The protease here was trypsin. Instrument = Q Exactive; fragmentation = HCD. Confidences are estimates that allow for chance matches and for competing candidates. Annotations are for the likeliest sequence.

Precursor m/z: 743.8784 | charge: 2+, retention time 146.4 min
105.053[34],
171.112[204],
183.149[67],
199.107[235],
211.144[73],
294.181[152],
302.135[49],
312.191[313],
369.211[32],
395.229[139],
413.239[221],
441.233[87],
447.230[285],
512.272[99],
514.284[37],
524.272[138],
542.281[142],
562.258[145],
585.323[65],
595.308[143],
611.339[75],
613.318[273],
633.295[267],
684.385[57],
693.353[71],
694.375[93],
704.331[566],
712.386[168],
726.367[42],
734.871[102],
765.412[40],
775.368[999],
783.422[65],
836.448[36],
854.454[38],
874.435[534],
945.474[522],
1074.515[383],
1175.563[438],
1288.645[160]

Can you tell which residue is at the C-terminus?
R = arginine.

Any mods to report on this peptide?
No modification to report.

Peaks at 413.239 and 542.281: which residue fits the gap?
That is a gap of 129.042, so it matches glutamate (E) (residue mass 129.043).

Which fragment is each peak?
171.112 -> a2, 183.149 -> int. PL-CO, 199.107 -> b2, 211.144 -> int. PL, 294.181 -> b3-H2O, 302.135 -> int. TEA, 312.191 -> b3, 395.229 -> b4-H2O, 413.239 -> b4, 441.233 -> int. PLTE, 447.230 -> y4, 512.272 -> int. PLTEA, 514.284 -> a5, 524.272 -> b5-H2O, 542.281 -> b5, 562.258 -> y5, 585.323 -> a6, 595.308 -> b6-H2O, 611.339 -> int. PLTEAV, 613.318 -> b6, 633.295 -> y6, 693.353 -> y14^2, 694.375 -> b7-H2O, 704.331 -> y7, 712.386 -> b7, 734.871 -> precursor-H2O^2, 765.412 -> b8-H2O, 775.368 -> y8, 783.422 -> b8, 836.448 -> b9-H2O, 854.454 -> b9, 874.435 -> y9, 945.474 -> y10, 1074.515 -> y11, 1175.563 -> y12, 1288.645 -> y13

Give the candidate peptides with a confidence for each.
TPLTEAVAAADSQGR, 0.99

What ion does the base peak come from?
The ion observed at m/z 775.368 is y8. It represents the last 8 residues (AAADSQGR), charge 1+.

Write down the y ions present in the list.
y4, y5, y6, y7, y8, y9, y10, y11, y12, y13 and y14.

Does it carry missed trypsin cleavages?
No missed sites.